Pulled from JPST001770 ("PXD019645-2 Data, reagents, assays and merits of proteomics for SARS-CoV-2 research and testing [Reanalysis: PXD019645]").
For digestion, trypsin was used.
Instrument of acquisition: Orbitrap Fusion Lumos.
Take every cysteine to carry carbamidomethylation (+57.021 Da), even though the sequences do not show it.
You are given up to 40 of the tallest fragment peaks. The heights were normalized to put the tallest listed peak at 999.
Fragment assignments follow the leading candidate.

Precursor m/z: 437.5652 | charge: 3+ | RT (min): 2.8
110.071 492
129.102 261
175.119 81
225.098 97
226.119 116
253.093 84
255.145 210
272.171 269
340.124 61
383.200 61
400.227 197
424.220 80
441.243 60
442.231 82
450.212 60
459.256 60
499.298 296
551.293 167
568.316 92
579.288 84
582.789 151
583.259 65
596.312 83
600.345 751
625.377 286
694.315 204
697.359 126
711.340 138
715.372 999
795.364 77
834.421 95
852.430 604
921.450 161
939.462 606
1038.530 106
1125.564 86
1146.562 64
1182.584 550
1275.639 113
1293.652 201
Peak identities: H immonium (110.071), y(1)+ (175.119), internal SH (225.098), internal QP (226.119), internal HD (253.093), b(3)-H2O+ (255.145), y(2)+ (272.171), internal SHD (340.124), y(3)-NH3+ (383.200), y(3)+ (400.227), b(5)-H2O+ (441.243), b(5)-NH3+ (442.231), b(5)+ (459.256), y(4)+ (499.298), a(6)+ (568.316), b(6)-NH3+ (579.288), y(11)-H2O++ (582.789), b(6)+ (596.312), y(5)+ (600.345), b(7)-NH3+ (694.315), y(6)-H2O+ (697.359), b(7)+ (711.340), y(6)+ (715.372), b(8)-NH3+ (795.364), y(7)-H2O+ (834.421), y(7)+ (852.430), y(8)-H2O+ (921.450), y(8)+ (939.462), y(9)+ (1038.530), y(10)+ (1125.564), y(11)+ (1182.584)
Match: KGSVSHDTVQPR
Estimated probability: 99%
Chemical formula: C54H91N19O19; Calculated mass: 1309.6739 Da; Matched intensity: 85%; Precursor neutral mass: 1309.674 Da; Order taken from the database: none